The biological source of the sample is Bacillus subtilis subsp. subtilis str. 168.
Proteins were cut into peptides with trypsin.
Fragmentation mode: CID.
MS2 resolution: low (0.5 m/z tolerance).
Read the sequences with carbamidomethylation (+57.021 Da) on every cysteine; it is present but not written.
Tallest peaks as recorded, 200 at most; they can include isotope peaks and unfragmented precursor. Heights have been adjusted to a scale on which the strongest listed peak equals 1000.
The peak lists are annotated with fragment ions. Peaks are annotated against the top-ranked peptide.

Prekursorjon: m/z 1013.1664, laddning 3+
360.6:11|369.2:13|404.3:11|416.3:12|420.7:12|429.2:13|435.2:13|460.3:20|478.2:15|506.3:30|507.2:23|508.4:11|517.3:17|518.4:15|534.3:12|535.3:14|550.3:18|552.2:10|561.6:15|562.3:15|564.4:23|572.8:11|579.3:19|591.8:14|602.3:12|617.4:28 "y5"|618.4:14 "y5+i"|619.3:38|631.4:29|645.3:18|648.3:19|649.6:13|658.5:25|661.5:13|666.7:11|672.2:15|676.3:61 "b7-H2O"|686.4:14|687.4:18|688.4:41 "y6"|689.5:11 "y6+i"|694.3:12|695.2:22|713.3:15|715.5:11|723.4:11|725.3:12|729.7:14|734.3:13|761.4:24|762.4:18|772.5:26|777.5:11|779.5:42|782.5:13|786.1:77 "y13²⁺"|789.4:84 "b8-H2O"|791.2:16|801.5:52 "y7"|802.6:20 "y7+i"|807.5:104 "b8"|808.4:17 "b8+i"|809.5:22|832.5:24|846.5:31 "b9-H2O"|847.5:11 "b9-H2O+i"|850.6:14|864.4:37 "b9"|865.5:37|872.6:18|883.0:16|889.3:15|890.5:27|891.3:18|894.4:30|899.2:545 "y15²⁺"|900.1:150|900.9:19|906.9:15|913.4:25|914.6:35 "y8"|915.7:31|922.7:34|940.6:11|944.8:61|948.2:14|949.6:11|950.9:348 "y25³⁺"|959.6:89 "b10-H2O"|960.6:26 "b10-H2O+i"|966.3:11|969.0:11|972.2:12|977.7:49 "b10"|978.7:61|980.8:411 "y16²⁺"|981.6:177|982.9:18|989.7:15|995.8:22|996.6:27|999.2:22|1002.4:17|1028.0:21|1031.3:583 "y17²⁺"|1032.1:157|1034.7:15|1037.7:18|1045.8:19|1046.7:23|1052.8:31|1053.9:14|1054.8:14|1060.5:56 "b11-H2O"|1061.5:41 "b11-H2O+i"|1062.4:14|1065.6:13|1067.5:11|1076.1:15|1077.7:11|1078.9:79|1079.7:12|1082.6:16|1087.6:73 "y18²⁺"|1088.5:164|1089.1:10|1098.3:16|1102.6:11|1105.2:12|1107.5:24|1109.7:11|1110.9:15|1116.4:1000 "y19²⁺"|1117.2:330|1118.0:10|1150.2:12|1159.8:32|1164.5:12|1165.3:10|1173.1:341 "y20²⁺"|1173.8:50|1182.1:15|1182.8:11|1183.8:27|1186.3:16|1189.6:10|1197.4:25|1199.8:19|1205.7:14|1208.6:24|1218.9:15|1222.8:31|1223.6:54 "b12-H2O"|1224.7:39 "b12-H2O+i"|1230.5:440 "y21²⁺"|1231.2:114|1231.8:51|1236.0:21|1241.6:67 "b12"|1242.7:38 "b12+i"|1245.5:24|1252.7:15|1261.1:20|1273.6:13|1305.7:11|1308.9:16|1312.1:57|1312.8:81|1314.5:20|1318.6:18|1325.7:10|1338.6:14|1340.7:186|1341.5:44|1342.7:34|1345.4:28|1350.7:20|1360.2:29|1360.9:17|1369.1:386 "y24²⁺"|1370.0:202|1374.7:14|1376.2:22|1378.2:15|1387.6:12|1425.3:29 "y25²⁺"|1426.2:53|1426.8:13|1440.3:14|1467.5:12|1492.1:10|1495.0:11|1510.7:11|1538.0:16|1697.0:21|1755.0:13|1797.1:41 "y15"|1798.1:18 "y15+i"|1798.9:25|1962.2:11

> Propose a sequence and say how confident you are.
1. GMIGGYDLGLTYPELDCHMLIAVTELR - very high

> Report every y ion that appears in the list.
y5, y6, y7, y8, y13, y15, y16, y17, y18, y19, y20, y21, y24 and y25.

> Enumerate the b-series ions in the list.
b8, b9, b10 and b12.